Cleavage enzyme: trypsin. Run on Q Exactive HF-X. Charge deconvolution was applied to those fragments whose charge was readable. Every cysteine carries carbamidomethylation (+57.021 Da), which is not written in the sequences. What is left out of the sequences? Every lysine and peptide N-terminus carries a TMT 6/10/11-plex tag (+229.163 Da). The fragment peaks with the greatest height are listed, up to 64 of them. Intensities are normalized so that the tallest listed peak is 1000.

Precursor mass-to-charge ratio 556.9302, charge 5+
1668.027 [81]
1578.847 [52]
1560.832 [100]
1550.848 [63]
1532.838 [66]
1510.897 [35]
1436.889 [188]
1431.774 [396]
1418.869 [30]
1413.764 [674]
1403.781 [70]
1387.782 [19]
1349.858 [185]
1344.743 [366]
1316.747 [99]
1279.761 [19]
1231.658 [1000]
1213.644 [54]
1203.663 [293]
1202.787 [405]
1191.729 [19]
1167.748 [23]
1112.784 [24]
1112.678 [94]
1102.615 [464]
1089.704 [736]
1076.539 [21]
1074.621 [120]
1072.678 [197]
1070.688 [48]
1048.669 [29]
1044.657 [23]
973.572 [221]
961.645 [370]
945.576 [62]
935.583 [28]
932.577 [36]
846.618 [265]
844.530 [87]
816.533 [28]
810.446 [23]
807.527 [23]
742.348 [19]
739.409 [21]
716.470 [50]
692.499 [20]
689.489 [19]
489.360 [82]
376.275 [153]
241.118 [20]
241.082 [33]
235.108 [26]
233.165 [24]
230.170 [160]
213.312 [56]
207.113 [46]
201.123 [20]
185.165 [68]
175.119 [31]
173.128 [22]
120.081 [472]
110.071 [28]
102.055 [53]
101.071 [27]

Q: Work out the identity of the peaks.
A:
m/z 1231.658: b6
m/z 1089.704: y5
m/z 1413.764: b8-H2O
m/z 120.081: imm F
m/z 1102.615: b5
m/z 1202.787: y6
m/z 1431.774: b8
m/z 961.645: y4
m/z 1344.743: b7
m/z 1203.663: a6
m/z 846.618: y3
m/z 973.572: b4
m/z 1072.678: y5-NH3
m/z 1436.889: y8
m/z 1349.858: y7
m/z 230.170: whole tag
m/z 376.275: y1
m/z 1074.621: a5
m/z 1560.832: b9-H2O
m/z 1316.747: a7
m/z 844.530: b3
m/z 489.360: y2
m/z 1403.781: a8
m/z 1550.848: a9
m/z 945.576: a4
m/z 1213.644: b6-H2O
m/z 102.055: imm E
m/z 1578.847: b9
m/z 716.470: b2
m/z 207.113: internal SF-CO
m/z 1418.869: y8-H2O
m/z 816.533: a3
m/z 101.071: imm Q
m/z 235.108: internal SF
m/z 173.128: internal LS-CO
m/z 201.123: internal LS

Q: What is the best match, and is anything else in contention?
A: EKQEEELSFLQDKLK
Probability correct: 99%

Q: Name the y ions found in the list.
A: y1, y2, y3, y4, y5, y6, y7 and y8.